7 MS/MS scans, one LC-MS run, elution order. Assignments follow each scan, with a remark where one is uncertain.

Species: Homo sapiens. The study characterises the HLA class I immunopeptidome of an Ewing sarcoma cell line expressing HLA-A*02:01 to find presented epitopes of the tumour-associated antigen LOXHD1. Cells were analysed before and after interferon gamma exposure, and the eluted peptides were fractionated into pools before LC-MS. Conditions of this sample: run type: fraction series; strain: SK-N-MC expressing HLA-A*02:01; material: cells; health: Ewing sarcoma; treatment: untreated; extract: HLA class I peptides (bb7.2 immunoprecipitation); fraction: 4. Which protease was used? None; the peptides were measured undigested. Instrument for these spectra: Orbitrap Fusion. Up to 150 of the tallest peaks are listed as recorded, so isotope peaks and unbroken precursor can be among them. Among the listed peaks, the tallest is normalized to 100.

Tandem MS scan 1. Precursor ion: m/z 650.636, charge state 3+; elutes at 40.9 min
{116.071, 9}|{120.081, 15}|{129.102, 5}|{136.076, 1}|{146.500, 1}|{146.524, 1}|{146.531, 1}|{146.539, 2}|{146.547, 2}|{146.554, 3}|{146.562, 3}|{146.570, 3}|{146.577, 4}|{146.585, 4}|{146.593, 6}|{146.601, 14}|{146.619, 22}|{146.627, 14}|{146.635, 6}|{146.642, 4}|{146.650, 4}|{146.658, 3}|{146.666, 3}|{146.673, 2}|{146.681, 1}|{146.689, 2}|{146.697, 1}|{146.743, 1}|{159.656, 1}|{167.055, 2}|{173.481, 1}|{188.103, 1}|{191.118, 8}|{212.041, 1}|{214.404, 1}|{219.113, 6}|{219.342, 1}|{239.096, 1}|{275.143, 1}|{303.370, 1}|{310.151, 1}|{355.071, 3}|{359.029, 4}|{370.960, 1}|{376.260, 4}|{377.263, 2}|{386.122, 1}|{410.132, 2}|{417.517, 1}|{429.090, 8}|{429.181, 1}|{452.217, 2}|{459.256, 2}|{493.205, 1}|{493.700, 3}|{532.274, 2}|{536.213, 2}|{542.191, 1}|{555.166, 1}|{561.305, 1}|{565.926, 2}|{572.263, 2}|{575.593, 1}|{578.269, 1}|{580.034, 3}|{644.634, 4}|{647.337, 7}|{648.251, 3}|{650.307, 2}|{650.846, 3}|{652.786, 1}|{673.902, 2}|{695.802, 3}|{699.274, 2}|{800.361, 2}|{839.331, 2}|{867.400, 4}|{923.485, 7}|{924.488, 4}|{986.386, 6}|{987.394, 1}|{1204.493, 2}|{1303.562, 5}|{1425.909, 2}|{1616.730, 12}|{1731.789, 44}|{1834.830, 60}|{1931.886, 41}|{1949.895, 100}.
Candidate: FAPEDHGYGTEVSTKNTP
Probability correct: 90%
Theoretical neutral mass: 1948.8803 Da | Share of listed intensity explained: 54% | Bond coverage: 7 of 17
Identified fragments: 1949.895 -> precursor+, 1834.830 -> b_17+, 1731.789 -> y_16+, 120.081 -> imm F, 1616.730 -> y_15-H2O+, 116.071 -> y_1+, 191.118 -> a_2+, 647.337 -> y_6+, 219.113 -> b_2+, 1303.562 -> b_12+, 867.400 -> b_16++, 644.634 -> precursor-H2O+++, 695.802 -> b_13++, 1204.493 -> b_11+, 536.213 -> int. PEDHG, 459.256 -> y_4+, 699.274 -> int. PEDHGY, 136.076 -> imm Y

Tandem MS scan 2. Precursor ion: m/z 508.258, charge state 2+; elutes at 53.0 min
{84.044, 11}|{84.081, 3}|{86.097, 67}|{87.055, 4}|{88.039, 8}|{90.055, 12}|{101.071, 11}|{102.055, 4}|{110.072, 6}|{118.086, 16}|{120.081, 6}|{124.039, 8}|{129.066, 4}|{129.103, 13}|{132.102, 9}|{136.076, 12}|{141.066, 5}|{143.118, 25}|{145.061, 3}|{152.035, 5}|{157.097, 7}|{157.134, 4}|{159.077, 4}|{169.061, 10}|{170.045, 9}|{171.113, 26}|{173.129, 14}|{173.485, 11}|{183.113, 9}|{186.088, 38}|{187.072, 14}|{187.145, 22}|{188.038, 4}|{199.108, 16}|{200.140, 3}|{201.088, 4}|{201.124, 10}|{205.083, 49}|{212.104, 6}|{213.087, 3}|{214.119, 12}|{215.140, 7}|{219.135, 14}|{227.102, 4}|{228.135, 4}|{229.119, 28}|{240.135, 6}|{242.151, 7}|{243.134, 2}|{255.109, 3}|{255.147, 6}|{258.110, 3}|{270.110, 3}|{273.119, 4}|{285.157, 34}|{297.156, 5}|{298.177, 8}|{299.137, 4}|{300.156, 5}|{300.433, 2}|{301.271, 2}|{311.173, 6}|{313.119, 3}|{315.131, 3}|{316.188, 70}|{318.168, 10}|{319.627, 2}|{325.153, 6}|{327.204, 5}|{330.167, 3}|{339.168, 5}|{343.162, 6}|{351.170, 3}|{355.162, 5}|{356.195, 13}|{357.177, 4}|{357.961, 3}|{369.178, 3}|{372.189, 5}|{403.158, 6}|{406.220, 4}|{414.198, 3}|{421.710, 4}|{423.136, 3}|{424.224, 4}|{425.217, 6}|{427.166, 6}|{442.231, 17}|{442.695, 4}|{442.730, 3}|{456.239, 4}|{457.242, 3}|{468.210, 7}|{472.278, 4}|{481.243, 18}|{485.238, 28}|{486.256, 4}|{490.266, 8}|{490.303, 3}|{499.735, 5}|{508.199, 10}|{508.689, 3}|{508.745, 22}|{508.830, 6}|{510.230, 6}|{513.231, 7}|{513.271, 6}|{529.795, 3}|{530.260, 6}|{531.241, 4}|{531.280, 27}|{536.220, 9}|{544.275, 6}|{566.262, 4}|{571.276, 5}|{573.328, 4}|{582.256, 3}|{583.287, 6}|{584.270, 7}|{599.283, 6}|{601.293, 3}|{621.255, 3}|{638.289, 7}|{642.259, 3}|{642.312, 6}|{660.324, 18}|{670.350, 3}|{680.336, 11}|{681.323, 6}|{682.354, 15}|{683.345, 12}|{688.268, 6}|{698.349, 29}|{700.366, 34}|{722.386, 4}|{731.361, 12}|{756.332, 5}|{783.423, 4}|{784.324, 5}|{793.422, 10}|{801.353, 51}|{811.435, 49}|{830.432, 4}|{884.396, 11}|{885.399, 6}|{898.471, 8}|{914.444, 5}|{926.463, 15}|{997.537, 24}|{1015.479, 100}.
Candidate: GQVAEGGVLDA
Probability correct: 99%
Theoretical neutral mass: 1014.4982 Da | Share of listed intensity explained: 36% | Bond coverage: 8 of 10
Identified fragments: 86.097 -> imm L/I, 205.083 -> y_2+, 811.435 -> b_9+, 186.088 -> b_2+, 285.157 -> b_3+, 698.349 -> b_8+, 485.238 -> b_5+, 531.280 -> y_6+, 660.324 -> y_7+, 926.463 -> b_10+, 187.072 -> y_2-H2O+, 356.195 -> b_4+, 731.361 -> y_8+, 90.055 -> y_1+, 214.119 -> int. GGV, 84.044 -> imm E-H2O, 101.071 -> imm Q, 680.336 -> b_8-H2O+, 169.061 -> b_2-NH3+, 318.168 -> y_3+, 793.422 -> b_9-H2O+, 88.039 -> imm D, 468.210 -> b_5-NH3+, 513.271 -> y_6-H2O+, 343.162 -> int. EGGV, 642.312 -> y_7-H2O+, 681.323 -> b_8-NH3+, 599.283 -> b_7+, 300.156 -> y_3-H2O+, 339.168 -> b_4-NH3+, 327.204 -> int. GGVL, 102.055 -> imm E, 830.432 -> y_9+, 357.177 -> int. VAEG, 582.256 -> b_7-NH3+, 258.110 -> int. AEG, 457.242 -> a_5+, 315.131 -> int. AEGG
Another precursor seems to contribute: AVNSATGVPTV/2 at m/z 508.28, with 118.086 -> y_1+, 171.113 -> b_2+, 219.135 -> y_2+, 316.188 -> y_3+, 372.189 -> b_4+, 472.278 -> y_5+, 544.275 -> b_6+, 573.328 -> y_6+, 601.293 -> b_7+, 700.366 -> b_8+, 898.471 -> b_10+

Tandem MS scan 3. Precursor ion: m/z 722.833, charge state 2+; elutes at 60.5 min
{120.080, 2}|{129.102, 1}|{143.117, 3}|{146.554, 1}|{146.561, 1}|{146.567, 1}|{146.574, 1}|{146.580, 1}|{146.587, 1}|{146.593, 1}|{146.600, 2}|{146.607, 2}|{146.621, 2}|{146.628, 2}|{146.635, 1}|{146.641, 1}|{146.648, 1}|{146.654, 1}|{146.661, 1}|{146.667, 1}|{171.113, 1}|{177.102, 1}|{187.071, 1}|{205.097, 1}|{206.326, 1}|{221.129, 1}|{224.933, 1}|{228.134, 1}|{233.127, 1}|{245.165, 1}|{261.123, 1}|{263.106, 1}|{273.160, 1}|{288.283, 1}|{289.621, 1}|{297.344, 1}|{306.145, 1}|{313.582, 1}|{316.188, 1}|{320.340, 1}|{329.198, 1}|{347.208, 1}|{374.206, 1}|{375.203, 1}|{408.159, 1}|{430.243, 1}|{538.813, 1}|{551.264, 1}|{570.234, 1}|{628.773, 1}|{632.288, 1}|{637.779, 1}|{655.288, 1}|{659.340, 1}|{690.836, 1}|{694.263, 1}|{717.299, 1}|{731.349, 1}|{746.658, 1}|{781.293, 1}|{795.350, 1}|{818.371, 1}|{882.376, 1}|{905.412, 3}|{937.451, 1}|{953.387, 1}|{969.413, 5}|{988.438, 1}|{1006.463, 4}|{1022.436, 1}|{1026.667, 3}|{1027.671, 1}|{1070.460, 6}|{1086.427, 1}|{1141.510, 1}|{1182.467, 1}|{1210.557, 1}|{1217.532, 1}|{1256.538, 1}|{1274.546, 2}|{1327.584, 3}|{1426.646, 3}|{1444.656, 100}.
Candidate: GLGFTSSMRGM(ox)DAV
Probability correct: 50%
Could also be: GLGFTSSM(ox)RGMDAV, 40%
Identified fragments, taking the likeliest candidate: 1444.656 -> precursor+, 1070.460 -> y_10+, 969.413 -> y_9+, 1006.463 -> y_10-CH4SO+, 1327.584 -> b_13+, 905.412 -> y_9-CH4SO+, 143.117 -> a_2+, 120.080 -> imm F, 1274.546 -> y_12+, 1210.557 -> y_12-CH4SO+, 882.376 -> y_8+, 171.113 -> b_2+, 228.134 -> b_3+, 347.208 -> a_4+, 937.451 -> b_9+, 795.350 -> y_7+, 1256.538 -> b_12+, 1141.510 -> b_11+, 637.779 -> y_12++, 1217.532 -> y_11+, 655.288 -> b_13-H2O++, 628.773 -> b_12++, 731.349 -> y_7-CH4SO+, 690.836 -> precursor-CH4SO++, 375.203 -> b_4+

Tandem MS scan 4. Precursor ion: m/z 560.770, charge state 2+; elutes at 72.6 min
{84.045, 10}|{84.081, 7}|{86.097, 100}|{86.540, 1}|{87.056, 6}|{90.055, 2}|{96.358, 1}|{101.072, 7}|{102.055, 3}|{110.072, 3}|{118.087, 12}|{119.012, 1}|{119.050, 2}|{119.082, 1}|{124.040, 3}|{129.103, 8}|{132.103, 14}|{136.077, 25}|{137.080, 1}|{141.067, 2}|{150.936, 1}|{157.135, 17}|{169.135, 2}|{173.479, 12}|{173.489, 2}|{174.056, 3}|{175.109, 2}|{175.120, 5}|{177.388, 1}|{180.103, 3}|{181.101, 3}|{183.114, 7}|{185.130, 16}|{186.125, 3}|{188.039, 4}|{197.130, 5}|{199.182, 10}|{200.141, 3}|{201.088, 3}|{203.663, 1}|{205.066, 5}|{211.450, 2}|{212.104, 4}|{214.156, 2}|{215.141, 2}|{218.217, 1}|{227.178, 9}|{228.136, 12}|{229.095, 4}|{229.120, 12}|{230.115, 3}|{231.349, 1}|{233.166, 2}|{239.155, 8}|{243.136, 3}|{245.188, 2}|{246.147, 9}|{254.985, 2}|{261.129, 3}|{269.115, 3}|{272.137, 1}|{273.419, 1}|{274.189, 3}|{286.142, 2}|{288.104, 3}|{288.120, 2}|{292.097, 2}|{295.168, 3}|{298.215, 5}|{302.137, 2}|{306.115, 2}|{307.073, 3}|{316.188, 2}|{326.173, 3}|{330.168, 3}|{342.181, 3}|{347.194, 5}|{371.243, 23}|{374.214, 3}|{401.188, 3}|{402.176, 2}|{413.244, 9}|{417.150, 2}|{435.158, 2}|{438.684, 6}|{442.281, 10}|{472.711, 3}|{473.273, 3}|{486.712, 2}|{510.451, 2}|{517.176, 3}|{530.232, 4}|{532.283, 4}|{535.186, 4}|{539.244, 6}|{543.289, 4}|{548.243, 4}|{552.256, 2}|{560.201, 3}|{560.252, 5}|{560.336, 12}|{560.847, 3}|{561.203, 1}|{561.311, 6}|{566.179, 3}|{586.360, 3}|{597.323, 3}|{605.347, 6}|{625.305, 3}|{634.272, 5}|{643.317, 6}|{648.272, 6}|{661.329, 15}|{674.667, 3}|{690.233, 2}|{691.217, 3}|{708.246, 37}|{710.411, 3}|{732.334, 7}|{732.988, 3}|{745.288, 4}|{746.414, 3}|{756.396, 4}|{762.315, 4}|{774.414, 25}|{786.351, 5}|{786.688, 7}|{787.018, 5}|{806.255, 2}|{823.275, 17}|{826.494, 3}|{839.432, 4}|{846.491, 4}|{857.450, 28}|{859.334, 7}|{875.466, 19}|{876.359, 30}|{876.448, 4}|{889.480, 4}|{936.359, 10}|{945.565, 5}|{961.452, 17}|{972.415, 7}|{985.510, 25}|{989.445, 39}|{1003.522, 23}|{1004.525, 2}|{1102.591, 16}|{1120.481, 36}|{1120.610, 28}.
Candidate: GM(ox)SNELNNII
Probability correct: 99%
Theoretical neutral mass: 1119.5230 Da | Share of listed intensity explained: 27% | Bond coverage: 7 of 9
Identified fragments: 86.097 -> imm L/I, 989.445 -> b_9+, 876.359 -> b_8+, 961.452 -> a_9+, 132.103 -> y_1+, 84.045 -> imm E-H2O, 227.178 -> y_2-H2O+, 972.415 -> b_9-NH3+, 859.334 -> b_8-NH3+, 648.272 -> b_6+, 87.056 -> imm N, 205.066 -> b_2+, 745.288 -> b_7-NH3+, 762.315 -> b_7+, 535.186 -> b_5+, 586.360 -> y_5+, 102.055 -> imm E, 473.273 -> y_4+, 517.176 -> b_5-H2O+, 342.181 -> int. LNN, 552.256 -> precursor-NH3++, 141.067 -> b_2-CH4SO+, 245.188 -> y_2+, 292.097 -> b_3+

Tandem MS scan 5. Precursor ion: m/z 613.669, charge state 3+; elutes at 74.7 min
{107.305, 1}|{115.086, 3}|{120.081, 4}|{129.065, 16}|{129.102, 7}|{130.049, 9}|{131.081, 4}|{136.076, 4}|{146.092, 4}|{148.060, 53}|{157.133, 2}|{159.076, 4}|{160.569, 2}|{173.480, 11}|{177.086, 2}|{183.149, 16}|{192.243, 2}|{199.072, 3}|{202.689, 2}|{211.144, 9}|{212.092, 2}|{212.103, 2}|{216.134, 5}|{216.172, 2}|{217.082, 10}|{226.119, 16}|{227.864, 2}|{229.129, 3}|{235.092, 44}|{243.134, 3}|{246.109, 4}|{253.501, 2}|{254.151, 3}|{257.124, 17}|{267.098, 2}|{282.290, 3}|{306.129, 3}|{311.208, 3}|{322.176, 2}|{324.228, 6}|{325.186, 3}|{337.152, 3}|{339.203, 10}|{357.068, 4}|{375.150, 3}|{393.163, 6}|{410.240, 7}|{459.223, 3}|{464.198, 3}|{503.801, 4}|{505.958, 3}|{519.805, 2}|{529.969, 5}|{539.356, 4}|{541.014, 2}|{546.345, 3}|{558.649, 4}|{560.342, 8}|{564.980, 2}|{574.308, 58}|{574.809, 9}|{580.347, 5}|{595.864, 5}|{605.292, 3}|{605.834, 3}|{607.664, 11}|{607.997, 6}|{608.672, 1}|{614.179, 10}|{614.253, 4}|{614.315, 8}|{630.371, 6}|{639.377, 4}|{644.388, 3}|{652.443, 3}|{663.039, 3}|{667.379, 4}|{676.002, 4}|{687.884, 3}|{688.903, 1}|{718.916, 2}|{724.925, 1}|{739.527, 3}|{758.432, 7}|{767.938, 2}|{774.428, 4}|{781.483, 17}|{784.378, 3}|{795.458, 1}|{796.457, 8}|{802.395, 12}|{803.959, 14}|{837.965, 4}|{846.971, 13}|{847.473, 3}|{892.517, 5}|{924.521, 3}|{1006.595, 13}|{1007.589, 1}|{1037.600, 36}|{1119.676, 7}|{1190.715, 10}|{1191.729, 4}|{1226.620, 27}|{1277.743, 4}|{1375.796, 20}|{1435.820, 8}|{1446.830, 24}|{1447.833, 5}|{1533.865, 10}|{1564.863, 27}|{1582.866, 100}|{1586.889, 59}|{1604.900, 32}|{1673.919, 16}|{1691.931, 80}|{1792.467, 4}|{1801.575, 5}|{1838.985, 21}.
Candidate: GAQPILSKLEPQIASASE
Probability correct: 99%
Theoretical neutral mass: 1837.9785 Da | Share of listed intensity explained: 65% | Bond coverage: 10 of 17
Identified fragments: 1582.866 -> y_15+, 1691.931 -> b_17+, 1586.889 -> b_16-H2O+, 148.060 -> y_1+, 235.092 -> y_2+, 1037.600 -> b_10+, 1604.900 -> b_16+, 1564.863 -> y_15-H2O+, 1446.830 -> b_14+, 1838.985 -> precursor+, 1375.796 -> b_13+, 257.124 -> b_3+, 226.119 -> int. QP, 183.149 -> int. PI-CO, 1673.919 -> b_17-H2O+, 129.065 -> b_2+, 802.395 -> y_8+, 607.664 -> precursor-H2O+++, 1533.865 -> b_15+, 217.082 -> y_2-H2O+, 339.203 -> int. QPI, 211.144 -> int. PI, 130.049 -> y_1-H2O+, 758.432 -> b_15-H2O++, 410.240 -> int. AQPI, 324.228 -> int. PIL, 393.163 -> y_4+, 607.997 -> precursor-H2O+++ isotope, 1447.833 -> b_14+ isotope, 580.347 -> b_6+, 216.134 -> int. SK, 539.356 -> int. PILSK, 246.109 -> int. SAS, 131.081 -> int. AS-CO, 667.379 -> b_7+, 159.076 -> int. AS, 464.198 -> y_5+, 652.443 -> int. PILSKL, 375.150 -> y_4-H2O+, 229.129 -> a_3+, 784.378 -> y_8-H2O+, 337.152 -> b_4-NH3+, 243.134 -> int. LE, 306.129 -> y_3+

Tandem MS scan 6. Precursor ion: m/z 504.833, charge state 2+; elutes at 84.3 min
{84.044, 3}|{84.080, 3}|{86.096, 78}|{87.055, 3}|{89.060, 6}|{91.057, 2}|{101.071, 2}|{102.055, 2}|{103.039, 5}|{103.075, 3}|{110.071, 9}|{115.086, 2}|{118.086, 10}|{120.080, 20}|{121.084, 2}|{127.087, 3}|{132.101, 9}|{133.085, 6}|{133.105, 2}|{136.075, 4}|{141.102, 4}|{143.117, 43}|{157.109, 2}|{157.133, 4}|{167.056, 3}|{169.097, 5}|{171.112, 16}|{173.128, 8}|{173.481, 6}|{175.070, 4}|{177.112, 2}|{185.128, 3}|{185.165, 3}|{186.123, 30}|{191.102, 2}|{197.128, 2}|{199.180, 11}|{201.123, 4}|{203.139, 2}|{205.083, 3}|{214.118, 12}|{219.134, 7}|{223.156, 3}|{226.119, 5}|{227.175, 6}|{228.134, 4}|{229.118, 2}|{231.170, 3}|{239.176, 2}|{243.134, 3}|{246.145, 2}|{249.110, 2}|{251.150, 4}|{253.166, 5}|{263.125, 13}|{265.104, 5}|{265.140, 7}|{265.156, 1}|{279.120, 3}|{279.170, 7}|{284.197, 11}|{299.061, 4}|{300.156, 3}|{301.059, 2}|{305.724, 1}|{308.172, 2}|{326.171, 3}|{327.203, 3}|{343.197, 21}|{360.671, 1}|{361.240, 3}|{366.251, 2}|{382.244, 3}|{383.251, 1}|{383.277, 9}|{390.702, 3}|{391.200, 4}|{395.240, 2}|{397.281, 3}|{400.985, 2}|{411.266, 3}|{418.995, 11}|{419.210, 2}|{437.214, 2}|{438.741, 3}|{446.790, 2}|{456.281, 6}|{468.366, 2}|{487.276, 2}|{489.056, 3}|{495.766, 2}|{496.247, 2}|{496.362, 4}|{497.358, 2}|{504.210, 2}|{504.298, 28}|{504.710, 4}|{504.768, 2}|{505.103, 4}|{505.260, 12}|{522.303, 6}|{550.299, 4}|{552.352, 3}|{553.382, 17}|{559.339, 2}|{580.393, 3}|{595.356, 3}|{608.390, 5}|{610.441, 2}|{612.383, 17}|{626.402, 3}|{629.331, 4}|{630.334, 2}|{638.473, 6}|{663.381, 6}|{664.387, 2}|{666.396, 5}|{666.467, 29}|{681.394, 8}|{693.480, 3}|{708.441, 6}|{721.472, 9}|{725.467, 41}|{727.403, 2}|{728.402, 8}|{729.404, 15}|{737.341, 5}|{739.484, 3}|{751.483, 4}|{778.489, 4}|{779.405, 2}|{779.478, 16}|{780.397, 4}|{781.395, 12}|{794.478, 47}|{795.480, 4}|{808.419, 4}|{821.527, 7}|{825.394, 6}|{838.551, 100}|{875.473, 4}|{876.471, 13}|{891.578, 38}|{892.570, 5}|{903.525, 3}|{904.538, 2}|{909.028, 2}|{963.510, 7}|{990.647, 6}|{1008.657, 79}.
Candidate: GILLRLPQV
Probability correct: 99%
Theoretical neutral mass: 1007.6492 Da | Share of listed intensity explained: 49% | Bond coverage: 7 of 8
Identified fragments: 838.551 -> y_7+, 1008.657 -> precursor+, 86.096 -> imm L/I, 143.117 -> a_2+, 725.467 -> y_6+, 891.578 -> b_8+, 666.467 -> b_6+, 343.197 -> y_3+, 553.382 -> b_5+, 612.383 -> y_5+, 171.112 -> b_2+, 284.197 -> b_3+, 199.180 -> int. IL-CO, 118.086 -> y_1+, 383.277 -> int. LLR, 821.527 -> y_7-NH3+, 638.473 -> a_6+, 456.281 -> y_4+, 708.441 -> y_6-NH3+, 227.175 -> int. IL, 226.119 -> int. PQ, 496.362 -> int. ILLR, 228.134 -> y_2-H2O+, 595.356 -> y_5-NH3+, 397.281 -> b_4+, 326.171 -> y_3-NH3+, 84.044 -> imm Q-NH3, 411.266 -> y_7-NH3++, 229.118 -> y_2-NH3+, 246.145 -> y_2+, 101.071 -> imm Q

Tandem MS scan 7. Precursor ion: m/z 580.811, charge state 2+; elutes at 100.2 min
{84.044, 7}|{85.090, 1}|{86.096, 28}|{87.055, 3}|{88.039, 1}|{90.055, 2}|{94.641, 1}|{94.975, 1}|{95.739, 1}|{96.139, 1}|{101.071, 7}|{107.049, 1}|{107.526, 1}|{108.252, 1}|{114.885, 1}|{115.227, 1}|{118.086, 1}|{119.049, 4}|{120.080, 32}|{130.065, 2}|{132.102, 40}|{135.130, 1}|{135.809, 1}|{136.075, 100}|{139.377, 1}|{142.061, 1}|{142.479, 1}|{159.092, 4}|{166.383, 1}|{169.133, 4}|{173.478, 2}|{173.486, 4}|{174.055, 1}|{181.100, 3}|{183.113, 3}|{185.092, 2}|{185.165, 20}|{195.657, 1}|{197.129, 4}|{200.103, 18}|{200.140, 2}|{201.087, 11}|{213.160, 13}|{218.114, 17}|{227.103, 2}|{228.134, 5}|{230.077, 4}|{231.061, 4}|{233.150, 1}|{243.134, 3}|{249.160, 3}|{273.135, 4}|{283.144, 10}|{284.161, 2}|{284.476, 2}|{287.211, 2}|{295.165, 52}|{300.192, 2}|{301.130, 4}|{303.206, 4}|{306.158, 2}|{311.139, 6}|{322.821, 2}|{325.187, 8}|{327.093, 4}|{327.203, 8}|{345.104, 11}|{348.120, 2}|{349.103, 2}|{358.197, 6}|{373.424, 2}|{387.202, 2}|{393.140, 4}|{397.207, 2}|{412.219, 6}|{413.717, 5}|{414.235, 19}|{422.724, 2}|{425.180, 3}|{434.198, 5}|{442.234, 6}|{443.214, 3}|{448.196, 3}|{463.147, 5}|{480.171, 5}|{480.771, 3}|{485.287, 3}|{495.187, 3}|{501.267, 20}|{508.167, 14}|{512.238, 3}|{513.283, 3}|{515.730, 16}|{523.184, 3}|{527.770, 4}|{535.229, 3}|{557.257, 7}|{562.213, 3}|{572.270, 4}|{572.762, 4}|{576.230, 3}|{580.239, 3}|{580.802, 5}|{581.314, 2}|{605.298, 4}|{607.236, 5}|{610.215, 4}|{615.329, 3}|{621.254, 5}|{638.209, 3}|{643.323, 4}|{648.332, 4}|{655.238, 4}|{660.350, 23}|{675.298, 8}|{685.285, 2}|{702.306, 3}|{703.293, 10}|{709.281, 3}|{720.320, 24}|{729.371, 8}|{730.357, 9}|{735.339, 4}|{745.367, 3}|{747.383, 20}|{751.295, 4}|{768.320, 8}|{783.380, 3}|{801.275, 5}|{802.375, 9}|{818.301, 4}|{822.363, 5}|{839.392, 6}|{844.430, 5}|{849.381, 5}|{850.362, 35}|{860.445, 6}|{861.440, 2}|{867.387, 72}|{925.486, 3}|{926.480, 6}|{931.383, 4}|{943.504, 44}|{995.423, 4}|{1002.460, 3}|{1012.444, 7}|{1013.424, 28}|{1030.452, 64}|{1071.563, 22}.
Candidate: VLNWFSPVQA
Probability correct: 99%
Theoretical neutral mass: 1159.6026 Da | Share of listed intensity explained: 32% | Bond coverage: 8 of 9
Identified fragments: 943.504 -> b_8+, 120.080 -> imm F, 86.096 -> imm L/I, 660.350 -> b_5+, 1071.563 -> b_9+, 747.383 -> b_6+, 185.165 -> a_2+, 501.267 -> y_5+, 414.235 -> y_4+, 200.103 -> y_2-H2O+, 218.114 -> y_2+, 213.160 -> b_2+, 201.087 -> y_2-NH3+, 730.357 -> b_6-NH3+, 327.203 -> b_3+, 729.371 -> b_6-H2O+, 325.187 -> int. PVQ, 84.044 -> imm Q-NH3, 101.071 -> imm Q, 926.480 -> b_8-NH3+, 412.219 -> int. SPVQ, 844.430 -> b_7+, 159.092 -> imm W, 643.323 -> b_5-NH3+, 648.332 -> y_6+, 513.283 -> b_4+, 535.229 -> int. NWFS, 925.486 -> b_8-H2O+, 485.287 -> a_4+, 87.055 -> imm N, 448.196 -> int. NWF, 397.207 -> y_4-NH3+, 284.161 -> int. SPV, 90.055 -> y_1+